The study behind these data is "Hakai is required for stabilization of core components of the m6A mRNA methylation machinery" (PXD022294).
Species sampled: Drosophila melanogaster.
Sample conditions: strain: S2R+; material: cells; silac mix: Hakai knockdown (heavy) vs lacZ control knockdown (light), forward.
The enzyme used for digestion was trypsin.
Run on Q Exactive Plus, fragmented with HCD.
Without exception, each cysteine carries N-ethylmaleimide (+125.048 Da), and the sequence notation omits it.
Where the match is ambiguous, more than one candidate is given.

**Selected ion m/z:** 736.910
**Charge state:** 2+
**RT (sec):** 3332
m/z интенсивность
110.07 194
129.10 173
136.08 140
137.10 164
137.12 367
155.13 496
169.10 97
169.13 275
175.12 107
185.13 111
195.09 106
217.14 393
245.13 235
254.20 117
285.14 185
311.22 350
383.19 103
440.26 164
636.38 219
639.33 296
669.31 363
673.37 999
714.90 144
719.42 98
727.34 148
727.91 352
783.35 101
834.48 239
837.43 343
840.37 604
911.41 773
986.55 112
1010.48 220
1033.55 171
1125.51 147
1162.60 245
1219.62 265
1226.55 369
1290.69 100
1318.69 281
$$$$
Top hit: R(+10.01)EETIPTPVEGVK(+8.01), probability 99%
Modified residues: a heavy SILAC label on R1 and a heavy SILAC label on K13
Formula: C51[13C]12H107N11[15N]6O22
Calculated monoisotopic mass: 1471.8001 Da
Explained intensity: 41%
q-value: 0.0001
Assigned peaks:
mz,ion
155.13,y1
137.12,y1-H2O
727.91,p-H2O^2
311.22,y3
837.43,b7
639.33,b5
1318.69,b12
1219.62,b11
1162.60,b10
834.48,y8
636.38,y6
1033.55,b9
440.26,y4
254.20,y2
383.19,internal PVEG
1290.69,a12
719.42,y7-H2O